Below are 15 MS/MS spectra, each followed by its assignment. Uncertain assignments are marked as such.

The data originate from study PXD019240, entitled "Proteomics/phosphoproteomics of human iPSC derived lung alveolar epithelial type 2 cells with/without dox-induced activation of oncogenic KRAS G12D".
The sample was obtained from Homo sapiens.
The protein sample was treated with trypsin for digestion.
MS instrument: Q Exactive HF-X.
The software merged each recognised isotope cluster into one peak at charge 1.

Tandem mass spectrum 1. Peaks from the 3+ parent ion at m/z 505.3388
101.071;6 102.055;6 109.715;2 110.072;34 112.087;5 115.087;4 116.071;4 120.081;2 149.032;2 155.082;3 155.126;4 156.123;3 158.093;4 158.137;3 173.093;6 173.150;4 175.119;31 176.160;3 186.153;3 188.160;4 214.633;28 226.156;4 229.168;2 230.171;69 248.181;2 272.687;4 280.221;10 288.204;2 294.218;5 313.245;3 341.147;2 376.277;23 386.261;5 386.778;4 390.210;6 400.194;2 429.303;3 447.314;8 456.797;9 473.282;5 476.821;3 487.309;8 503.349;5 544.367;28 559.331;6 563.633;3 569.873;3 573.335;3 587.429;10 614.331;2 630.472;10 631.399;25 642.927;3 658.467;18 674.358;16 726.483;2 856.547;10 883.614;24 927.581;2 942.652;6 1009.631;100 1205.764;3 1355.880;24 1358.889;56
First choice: K[+229.1629]APK[+229.1629]SPAK[+229.1629]
Match confidence: tentative, 50%
Alternative assignments: [+229.1629]-KAPK[+229.1629]SPAK[+229.1629], speculative, 20%; other, speculative, 30%
Localization is not certain.
Observed mass: 1512.995 Da
Peak labels for the first candidate: 230.171 cleaved tag, 544.367 y3, 631.399 y4, 883.614 b4, 376.277 y1, 447.314 y2, 272.687 y3++, 569.873 b7++, 476.821 b5-H2O++, 429.303 b2

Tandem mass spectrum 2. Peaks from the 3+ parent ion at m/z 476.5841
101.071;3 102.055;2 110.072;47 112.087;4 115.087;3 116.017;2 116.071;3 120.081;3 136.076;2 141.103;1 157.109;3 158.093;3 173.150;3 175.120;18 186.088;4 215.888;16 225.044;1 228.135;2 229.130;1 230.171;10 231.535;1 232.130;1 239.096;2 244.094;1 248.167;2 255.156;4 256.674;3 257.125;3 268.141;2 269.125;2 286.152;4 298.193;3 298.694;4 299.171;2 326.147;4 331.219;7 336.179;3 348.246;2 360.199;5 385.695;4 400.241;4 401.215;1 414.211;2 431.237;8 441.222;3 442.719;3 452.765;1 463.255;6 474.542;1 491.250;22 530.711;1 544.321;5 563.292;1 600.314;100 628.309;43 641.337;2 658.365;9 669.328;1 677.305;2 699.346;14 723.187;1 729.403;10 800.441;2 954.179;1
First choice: [+229.1629]-TC[+57.0215]HAANLAGQR
Match confidence: firm, 99%
Mass error: +0.2 ppm
Bond coverage: 10 of 10
Species: Homo sapiens
Observed mass: 1426.730 Da
Peptide ends: one end was not made by the enzyme
Peak labels: 600.314 a3, 110.072 imm H, 628.309 b3, 491.250 b2, 175.120 y1, 699.346 b4, 230.171 cleaved tag, 729.403 y7, 658.365 y6, 431.237 y4, 331.219 b1, 463.255 a2, 544.321 y5, 360.199 y3, 186.088 AN internal, 286.152 y2-NH3, 385.695 b5++, 112.087 imm R-NH3, 158.093 y1-NH3, 442.719 b6++, 101.071 imm Q, 257.125 AAN internal, 157.109 y1-H2O, 299.171 ANL internal, 414.211 y4-NH3, 641.337 y6-NH3, 228.135 NL internal, 800.441 y8, 563.292 b9++

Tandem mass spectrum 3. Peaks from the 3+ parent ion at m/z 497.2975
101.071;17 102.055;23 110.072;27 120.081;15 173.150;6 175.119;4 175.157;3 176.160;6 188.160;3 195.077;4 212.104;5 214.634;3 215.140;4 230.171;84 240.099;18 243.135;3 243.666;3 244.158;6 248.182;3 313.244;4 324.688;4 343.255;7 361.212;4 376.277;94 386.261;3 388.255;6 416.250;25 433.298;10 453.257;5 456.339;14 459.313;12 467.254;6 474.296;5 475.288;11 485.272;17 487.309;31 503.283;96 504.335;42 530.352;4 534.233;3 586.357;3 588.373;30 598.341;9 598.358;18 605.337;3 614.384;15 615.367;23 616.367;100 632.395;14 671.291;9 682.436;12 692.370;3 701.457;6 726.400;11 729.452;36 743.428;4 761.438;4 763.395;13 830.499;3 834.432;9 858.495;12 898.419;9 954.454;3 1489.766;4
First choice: [+229.1629]-WSLLQ[+0.9840]QQK[+229.1629]
Match confidence: firm, 99%
Mass error: +0.0 ppm
Bond coverage: 7 of 7
Species: Homo sapiens
Observed mass: 1488.871 Da
Peak labels: 616.367 b3, 503.283 b2, 376.277 y1, 230.171 cleaved tag, 504.335 y2, 729.452 b4, 487.309 y2-NH3, 588.373 a3, 416.250 b1, 615.367 y3-NH3, 598.358 b3-H2O, 485.272 b2-H2O, 101.071 imm Q, 614.384 y3-H2O, 632.395 y3, 858.495 b5, 475.288 a2, 388.255 a1, 701.457 a4, 244.158 y2-NH3++, 761.438 y4, 215.140 LQ[+0.9840]-CO internal, 743.428 y4-H2O, 243.135 LQ[+0.9840] internal, 830.499 a5

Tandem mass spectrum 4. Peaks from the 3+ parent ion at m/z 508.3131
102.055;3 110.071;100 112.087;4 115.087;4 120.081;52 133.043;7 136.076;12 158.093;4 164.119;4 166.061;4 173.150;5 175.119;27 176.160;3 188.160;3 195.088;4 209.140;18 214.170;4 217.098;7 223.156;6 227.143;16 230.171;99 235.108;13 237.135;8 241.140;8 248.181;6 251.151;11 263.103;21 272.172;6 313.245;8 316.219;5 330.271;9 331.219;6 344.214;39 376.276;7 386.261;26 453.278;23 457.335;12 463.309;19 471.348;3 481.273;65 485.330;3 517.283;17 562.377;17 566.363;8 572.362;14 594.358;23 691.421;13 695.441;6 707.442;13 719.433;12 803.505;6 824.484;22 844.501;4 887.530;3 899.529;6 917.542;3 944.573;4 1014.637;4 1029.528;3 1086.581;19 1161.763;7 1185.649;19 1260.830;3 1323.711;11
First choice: FDVK[+229.1629]IEVK[+229.1629]S
Match confidence: good, 85%
Alternative assignments: other, speculative, 15%
Mass error: +0.2 ppm
Bond coverage: 6 of 8
Species: Homo sapiens
Observed mass: 1521.917 Da
Peak labels: 230.171 cleaved tag, 120.081 imm F, 263.103 b2, 463.309 y2, 562.377 y3, 572.362 DVK[+229.1629] internal, 235.108 a2, 691.421 y4, 719.433 b4, 1161.763 y6, 223.156 y2-H2O++, 102.055 imm E, 1260.830 y7

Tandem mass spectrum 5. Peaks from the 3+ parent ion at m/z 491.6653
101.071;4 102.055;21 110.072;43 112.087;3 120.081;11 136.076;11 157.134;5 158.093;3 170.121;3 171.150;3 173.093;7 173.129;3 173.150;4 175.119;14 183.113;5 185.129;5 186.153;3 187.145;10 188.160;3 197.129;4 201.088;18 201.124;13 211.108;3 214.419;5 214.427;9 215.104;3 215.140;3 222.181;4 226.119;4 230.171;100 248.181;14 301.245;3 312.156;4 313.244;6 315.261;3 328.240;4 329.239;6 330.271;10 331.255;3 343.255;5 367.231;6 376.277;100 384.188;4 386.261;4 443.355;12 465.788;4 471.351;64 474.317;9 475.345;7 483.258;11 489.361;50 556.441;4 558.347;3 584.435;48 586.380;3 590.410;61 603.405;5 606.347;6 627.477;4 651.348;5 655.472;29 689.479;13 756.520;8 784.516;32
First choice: K[+229.1629]LLAEVTLK[+229.1629]
Match confidence: good, 95%
Mass error: -0.2 ppm
Bond coverage: 7 of 8
Species: Homo sapiens
Observed mass: 1471.974 Da
Peak labels: 376.277 y1, 230.171 cleaved tag, 471.351 b2, 590.410 y3, 489.361 y2, 584.435 b3, 784.516 b5, 655.472 b4, 102.055 imm E, 201.088 AE internal, 689.479 y4, 201.124 VT internal, 443.355 a2, 330.271 a1, 187.145 TL-CO internal, 756.520 a5, 173.093 AE-CO internal, 183.113 VT-H2O internal, 157.134 LA-CO internal, 185.129 LA internal, 627.477 a4, 197.129 TL-H2O internal, 556.441 a3, 328.240 b4++, 173.129 VT-CO internal, 215.140 TL internal

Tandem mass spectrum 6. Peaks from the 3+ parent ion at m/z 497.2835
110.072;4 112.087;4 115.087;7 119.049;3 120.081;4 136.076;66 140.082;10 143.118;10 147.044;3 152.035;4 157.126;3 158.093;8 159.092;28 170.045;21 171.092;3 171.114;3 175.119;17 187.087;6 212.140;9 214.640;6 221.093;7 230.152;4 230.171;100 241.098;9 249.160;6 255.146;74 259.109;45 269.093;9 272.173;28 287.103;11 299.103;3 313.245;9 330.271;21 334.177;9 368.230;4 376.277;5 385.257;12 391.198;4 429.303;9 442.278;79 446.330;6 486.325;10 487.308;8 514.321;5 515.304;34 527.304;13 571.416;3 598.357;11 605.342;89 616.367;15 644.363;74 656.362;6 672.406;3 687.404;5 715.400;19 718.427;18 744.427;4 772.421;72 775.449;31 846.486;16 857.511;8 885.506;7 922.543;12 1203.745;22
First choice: [+229.1629]-WK[+100.0160]AGLYGLPR
Match confidence: good, 90%
Mass error: -0.3 ppm
Bond coverage: 8 of 9
Species: Homo sapiens
Observed mass: 1488.829 Da
Peak labels: 230.171 cleaved tag, 605.342 y5, 442.278 y4, 255.146 y2-NH3, 644.363 b2, 772.421 b4, 136.076 imm Y, 775.449 y7, 272.173 y2, 159.092 imm W, 715.400 b3, 718.427 y6, 175.119 y1, 846.486 y8, 616.367 a2, 385.257 y3, 143.118 GL-CO internal, 334.177 GLY internal, 158.093 y1-NH3, 857.511 a5, 221.093 YG internal, 885.506 b5, 687.404 a3, 112.087 imm R-NH3, 744.427 a4, 391.198 GLYG internal, 368.230 y3-NH3, 171.114 GL internal

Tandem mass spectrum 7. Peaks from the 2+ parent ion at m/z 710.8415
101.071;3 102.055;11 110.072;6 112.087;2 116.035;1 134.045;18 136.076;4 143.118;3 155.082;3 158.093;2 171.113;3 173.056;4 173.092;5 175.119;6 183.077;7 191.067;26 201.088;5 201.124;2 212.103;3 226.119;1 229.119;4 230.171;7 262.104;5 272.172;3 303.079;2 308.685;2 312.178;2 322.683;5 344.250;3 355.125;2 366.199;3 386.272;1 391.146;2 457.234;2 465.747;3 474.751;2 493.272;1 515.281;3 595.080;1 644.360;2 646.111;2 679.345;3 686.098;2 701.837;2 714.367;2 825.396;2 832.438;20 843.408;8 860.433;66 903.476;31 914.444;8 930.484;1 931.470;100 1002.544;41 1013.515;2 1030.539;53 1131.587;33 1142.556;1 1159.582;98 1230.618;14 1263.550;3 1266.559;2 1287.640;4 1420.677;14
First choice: [+229.1629]-REESEAVEAGD
Match confidence: firm, 99%
Mass error: +0.3 ppm
Bond coverage: 8 of 10
Species: Homo sapiens
Observed mass: 1419.668 Da
Peptide ends: one end was not made by the enzyme
Peak labels: 931.470 b6, 1159.582 b8, 860.433 b5, 1030.539 b7, 1002.544 a7, 1131.587 a8, 903.476 a6, 191.067 y2, 832.438 a5, 134.045 y1, 1420.677 prec, 1230.618 b9, 102.055 imm E, 914.444 b6-NH3, 843.408 b5-NH3, 230.171 cleaved tag, 183.077 EA-H2O internal, 201.088 EA internal, 262.104 y3, 173.092 EA-CO internal, 173.056 y2-H2O, 229.119 VE internal, 1287.640 b10, 171.113 AV internal, 143.118 AV-CO internal, 714.367 b4-NH3, 457.234 b6-H2O++, 201.124 VE-CO internal, 1013.515 b7-NH3, 391.146 y4, 644.360 b3, 112.087 imm R-NH3, 701.837 prec-H2O++, 116.035 y1-H2O, 1142.556 b8-NH3, 386.272 b1

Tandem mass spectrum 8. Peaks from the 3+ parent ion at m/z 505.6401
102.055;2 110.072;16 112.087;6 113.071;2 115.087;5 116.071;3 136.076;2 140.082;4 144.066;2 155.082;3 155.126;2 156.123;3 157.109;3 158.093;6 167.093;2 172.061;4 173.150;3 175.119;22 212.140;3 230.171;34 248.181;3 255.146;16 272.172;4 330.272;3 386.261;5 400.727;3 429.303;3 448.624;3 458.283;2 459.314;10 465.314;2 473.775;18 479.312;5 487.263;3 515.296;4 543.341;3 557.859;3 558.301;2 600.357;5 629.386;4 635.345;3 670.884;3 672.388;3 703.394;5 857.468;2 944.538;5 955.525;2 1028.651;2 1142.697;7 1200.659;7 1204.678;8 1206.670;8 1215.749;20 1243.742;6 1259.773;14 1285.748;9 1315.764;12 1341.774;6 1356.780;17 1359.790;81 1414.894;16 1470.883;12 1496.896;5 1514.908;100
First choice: [+229.1629]-AAK[+100.0160]K[+229.1629]AGGTPR
Match confidence: tentative, 40%
Alternative assignments: other, tentative, 60%
Observed mass: 1513.898 Da
Peak labels: 1514.908 prec, 230.171 cleaved tag, 175.119 y1, 1215.749 a8, 255.146 y2-NH3, 1142.697 b7, 158.093 y1-NH3, 1243.742 b8, 112.087 imm R-NH3, 600.357 b3, 479.312 b4++, 272.172 y2, 157.109 y1-H2O, 543.341 b6++, 487.263 y5, 1028.651 b5, 558.301 y6, 458.283 y7++

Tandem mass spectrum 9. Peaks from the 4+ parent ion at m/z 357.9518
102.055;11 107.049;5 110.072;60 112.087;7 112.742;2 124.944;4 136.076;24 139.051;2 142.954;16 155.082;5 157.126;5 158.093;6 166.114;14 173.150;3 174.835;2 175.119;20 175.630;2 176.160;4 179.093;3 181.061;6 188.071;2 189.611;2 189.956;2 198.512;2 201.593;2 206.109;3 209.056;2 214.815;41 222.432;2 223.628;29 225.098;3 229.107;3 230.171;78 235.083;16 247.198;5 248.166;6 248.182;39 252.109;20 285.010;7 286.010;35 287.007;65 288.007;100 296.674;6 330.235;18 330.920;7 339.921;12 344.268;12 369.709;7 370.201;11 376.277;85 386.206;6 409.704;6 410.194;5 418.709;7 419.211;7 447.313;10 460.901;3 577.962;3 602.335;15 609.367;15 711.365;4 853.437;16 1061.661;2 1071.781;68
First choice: NHK[+229.1629]EDEAK[+229.1629]
Match confidence: firm, 99%
Mass error: +0.5 ppm
Bond coverage: 6 of 7
Species: Homo sapiens
Observed mass: 1427.778 Da
Peak labels: 376.277 y1, 230.171 cleaved tag, 110.072 imm H, 252.109 b2, 235.083 b2-NH3, 853.437 b5, 609.367 b3, 602.335 K[+229.1629]ED internal, 102.055 imm E, 447.313 y2, 369.709 b4++, 419.211 b5-NH3++ 13C, 418.709 b5-NH3++, 296.674 b3-NH3++

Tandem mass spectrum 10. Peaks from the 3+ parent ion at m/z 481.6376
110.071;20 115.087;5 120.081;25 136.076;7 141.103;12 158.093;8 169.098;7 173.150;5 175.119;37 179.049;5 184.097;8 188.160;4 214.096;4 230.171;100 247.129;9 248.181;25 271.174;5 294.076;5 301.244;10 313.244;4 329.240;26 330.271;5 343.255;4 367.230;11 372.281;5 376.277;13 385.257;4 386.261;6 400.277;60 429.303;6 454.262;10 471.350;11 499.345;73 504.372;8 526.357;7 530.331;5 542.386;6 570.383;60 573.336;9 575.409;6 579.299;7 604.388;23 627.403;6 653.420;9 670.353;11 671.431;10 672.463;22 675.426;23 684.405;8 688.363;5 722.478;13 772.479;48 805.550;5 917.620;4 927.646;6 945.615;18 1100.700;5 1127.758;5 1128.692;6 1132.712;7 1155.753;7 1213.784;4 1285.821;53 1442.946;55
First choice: [+229.1629]-VAVATPAK[+100.0160]K[+229.1629]
Match confidence: good, 90%
Mass error: -0.0 ppm
Bond coverage: 8 of 8
Species: Homo sapiens
Observed mass: 1441.891 Da
Peak labels: 230.171 cleaved tag, 499.345 b3, 570.383 b4, 400.277 b2, 772.479 y4, 329.240 b1, 604.388 y2, 675.426 y3, 376.277 y1, 471.350 a3, 301.244 a1, 671.431 b5, 653.420 b5-H2O, 542.386 a4, 372.281 a2

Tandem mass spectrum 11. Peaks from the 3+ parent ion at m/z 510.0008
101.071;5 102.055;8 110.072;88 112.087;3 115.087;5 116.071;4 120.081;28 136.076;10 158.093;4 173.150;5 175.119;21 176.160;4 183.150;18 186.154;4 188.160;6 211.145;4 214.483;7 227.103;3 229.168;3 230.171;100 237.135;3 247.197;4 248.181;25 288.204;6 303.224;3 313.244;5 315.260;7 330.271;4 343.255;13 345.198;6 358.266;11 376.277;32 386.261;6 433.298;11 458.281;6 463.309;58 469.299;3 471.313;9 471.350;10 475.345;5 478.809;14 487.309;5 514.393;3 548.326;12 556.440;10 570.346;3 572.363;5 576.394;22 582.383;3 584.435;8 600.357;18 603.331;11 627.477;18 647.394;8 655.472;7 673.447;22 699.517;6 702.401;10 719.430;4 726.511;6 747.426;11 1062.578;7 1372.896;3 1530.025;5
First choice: K[+229.1629]LLAAEPLSK[+229.1629]
Match confidence: good, 95%
Alternative assignments: [+229.1629]-KLLAAEPLSK[+229.1629], speculative, 5%
Localization is not certain.
Mass error: +0.3 ppm
Bond coverage: 8 of 9
Species: Homo sapiens
Observed mass: 1526.981 Da
Peak labels for the first candidate: 230.171 cleaved tag, 463.309 y2, 376.277 y1, 673.447 y4, 576.394 y3, 627.477 a4, 358.266 y1-H2O, 471.350 b2, 556.440 a3, 102.055 imm E, 584.435 b3, 655.472 b4, 726.511 b5, 330.271 a1

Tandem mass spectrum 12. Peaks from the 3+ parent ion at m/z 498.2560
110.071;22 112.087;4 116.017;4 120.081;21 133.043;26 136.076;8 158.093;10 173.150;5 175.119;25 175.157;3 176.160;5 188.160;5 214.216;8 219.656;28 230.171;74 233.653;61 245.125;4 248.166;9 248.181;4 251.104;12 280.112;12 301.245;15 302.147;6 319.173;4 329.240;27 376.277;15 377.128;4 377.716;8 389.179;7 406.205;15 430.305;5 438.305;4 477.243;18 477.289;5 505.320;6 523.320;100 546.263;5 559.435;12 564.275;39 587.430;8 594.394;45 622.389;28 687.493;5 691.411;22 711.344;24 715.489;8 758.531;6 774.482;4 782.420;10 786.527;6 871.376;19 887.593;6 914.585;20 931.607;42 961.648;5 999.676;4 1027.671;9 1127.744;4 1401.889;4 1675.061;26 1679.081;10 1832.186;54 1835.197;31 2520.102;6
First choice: [+229.1629]-VHGVC[+57.0215]FSASGSR
Match confidence: firm, 99%
Mass error: +0.4 ppm
Bond coverage: 10 of 11
Species: Homo sapiens
Observed mass: 1491.746 Da
Peptide ends: one end was not made by the enzyme
Peak labels: 523.320 b3, 230.171 cleaved tag, 233.653 b2++, 594.394 a4, 564.275 y6, 622.389 b4, 329.240 b1, 133.043 imm C(cam), 175.119 y1, 711.344 y7, 110.071 imm H, 120.081 imm F, 871.376 y8, 477.243 y5, 406.205 y4, 301.245 a1, 782.420 b5, 158.093 y1-NH3, 389.179 y4-NH3, 302.147 y3-NH3, 546.263 y6-H2O, 112.087 imm R-NH3, 245.125 y2-NH3, 319.173 y3, 438.305 a2

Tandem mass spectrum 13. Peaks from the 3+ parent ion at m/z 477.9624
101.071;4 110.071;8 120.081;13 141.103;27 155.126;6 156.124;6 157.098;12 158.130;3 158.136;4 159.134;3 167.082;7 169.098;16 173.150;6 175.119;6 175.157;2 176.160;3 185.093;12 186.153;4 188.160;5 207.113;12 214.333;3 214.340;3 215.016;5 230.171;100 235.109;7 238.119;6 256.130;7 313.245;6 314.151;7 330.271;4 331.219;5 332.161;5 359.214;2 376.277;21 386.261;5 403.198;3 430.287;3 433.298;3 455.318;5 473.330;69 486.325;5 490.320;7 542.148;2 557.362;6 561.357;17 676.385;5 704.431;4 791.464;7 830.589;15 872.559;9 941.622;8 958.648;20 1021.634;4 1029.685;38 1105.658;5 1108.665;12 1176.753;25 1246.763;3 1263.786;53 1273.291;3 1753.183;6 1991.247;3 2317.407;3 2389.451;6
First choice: APSFAQK[+229.1629]PK[+229.1629]
Match confidence: firm, 99%
Mass error: +0.2 ppm
Bond coverage: 7 of 8
Species: Homo sapiens
Observed mass: 1430.865 Da
Peak labels: 230.171 cleaved tag, 473.330 y2, 1263.786 y7, 1029.685 y5, 141.103 a2, 1176.753 y6, 376.277 y1, 958.648 y4, 169.098 b2, 830.589 y3, 120.081 imm F, 185.093 PS internal, 157.098 PS-CO internal, 207.113 SF-CO internal, 941.622 y4-NH3, 167.082 PS-H2O internal, 256.130 b3, 235.109 SF internal, 314.151 PSF-H2O internal, 557.362 AQK[+229.1629] internal, 238.119 b3-H2O, 455.318 y2-H2O, 486.325 QK[+229.1629] internal, 332.161 PSF internal, 101.071 imm Q, 704.431 FAQK[+229.1629] internal, 1246.763 y7-NH3, 403.198 b4

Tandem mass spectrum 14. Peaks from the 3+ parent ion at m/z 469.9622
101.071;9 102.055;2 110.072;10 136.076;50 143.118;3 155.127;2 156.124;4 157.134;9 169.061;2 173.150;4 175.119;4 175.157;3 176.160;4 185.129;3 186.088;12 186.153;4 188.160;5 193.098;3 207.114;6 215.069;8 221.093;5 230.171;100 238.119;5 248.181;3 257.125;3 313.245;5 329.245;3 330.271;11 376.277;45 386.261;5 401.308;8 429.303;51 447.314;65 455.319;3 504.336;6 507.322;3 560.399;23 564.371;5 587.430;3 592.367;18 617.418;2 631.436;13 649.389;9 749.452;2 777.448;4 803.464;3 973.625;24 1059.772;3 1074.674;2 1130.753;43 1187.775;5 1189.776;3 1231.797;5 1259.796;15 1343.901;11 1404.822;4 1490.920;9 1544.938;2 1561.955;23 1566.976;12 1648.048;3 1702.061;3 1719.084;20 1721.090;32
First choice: K[+229.1629]AYGQALAK[+229.1629]
Match confidence: good, 95%
Mass error: -0.3 ppm
Bond coverage: 7 of 8
Species: Homo sapiens
Observed mass: 1406.865 Da
Peak labels: 230.171 cleaved tag, 447.314 y2, 429.303 b2, 136.076 imm Y, 376.277 y1, 560.399 y3, 592.367 b3, 631.436 y4, 330.271 a1, 101.071 imm Q, 649.389 b4, 401.308 a2, 564.371 a3, 777.448 b5, 257.125 GQA internal, 749.452 a5

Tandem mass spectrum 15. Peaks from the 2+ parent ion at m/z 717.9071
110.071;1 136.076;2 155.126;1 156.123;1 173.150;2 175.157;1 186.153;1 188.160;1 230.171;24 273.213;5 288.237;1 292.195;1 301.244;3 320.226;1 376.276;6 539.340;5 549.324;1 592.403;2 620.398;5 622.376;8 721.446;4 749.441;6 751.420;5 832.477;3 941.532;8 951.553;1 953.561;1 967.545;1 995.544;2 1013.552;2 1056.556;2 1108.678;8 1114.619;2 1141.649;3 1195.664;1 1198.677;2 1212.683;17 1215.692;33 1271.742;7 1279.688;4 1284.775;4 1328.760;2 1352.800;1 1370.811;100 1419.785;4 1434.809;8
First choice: VYK[+229.1629]EM[+15.9949]YK[+229.1629]
Match confidence: fair, 70%
Alternative assignments: other, speculative, 30%
Observed mass: 1433.800 Da
Peak labels: 230.171 cleaved tag, 1108.678 y5-CH4SO, 622.376 y3-CH4SO, 1434.809 prec, 1271.742 y6-CH4SO, 376.276 y1, 749.441 b4, 751.420 y4-CH4SO, 620.398 b3, 539.340 y2, 721.446 a4, 832.477 b5-CH4SO, 592.403 a3, 136.076 imm Y, 995.544 b6-CH4SO